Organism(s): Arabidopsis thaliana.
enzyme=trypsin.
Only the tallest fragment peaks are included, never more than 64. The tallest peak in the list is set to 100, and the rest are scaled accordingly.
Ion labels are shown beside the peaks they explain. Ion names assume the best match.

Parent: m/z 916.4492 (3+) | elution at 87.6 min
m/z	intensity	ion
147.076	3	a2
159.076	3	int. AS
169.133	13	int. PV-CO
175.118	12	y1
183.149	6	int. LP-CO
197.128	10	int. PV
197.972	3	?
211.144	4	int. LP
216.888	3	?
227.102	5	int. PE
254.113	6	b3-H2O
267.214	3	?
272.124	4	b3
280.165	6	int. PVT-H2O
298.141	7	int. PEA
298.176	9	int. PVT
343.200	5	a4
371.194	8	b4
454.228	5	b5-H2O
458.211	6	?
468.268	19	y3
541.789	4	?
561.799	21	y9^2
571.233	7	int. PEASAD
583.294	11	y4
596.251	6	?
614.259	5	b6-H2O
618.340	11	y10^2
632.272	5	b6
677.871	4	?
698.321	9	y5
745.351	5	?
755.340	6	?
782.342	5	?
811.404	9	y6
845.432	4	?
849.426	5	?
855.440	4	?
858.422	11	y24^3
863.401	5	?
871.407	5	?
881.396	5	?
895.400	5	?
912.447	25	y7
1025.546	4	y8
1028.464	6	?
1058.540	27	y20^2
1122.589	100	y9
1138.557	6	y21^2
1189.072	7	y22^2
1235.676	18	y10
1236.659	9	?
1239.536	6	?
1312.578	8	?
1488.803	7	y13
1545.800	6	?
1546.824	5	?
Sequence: SSPVTC(+57.02)PEASADGPGVLPITIDDH(+57.02)VR
Match confidence: likely
Close rivals: n/a
Measured neutral mass: 2746.326 Da